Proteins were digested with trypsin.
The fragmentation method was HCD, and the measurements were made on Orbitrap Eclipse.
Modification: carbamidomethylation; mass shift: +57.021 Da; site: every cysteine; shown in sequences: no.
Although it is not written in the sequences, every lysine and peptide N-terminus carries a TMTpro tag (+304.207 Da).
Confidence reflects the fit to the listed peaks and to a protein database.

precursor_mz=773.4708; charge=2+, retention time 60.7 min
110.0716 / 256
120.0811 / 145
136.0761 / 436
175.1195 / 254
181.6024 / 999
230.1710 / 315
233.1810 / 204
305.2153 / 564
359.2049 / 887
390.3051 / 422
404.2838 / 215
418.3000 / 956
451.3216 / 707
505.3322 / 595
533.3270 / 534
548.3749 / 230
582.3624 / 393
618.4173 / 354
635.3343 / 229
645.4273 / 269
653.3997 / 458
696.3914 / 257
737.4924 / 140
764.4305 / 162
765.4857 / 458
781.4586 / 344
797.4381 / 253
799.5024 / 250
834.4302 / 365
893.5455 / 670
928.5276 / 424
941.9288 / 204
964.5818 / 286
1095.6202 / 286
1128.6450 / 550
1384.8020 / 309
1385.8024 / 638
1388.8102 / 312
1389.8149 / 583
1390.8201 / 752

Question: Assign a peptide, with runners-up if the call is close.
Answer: ISLFQAMK
Posterior probability: 99%

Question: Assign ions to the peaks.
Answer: imm. F at 120.0811; cleaved tag at 305.2153; a1 at 390.3051; b1 at 418.3000; y1 at 451.3216; b2 at 505.3322; y2 at 582.3624; b3 at 618.4173; y3 at 653.3997; a4 at 737.4924; y4-NH3 at 764.4305; b4 at 765.4857; y4 at 781.4586; b5 at 893.5455; y5 at 928.5276; b6 at 964.5818; b7 at 1095.6202; y7 at 1128.6450

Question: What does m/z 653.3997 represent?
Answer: The ion observed at m/z 653.3997 is y3. It represents the last 3 residues (AMK), charge 1+.

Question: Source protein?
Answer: Plectin (Plec, Q9QXS1), residues 2930 to 2937.

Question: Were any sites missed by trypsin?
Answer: No, none.

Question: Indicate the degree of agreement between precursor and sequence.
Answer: m/z calculated: 773.4696. Resulting error: +1.6 ppm.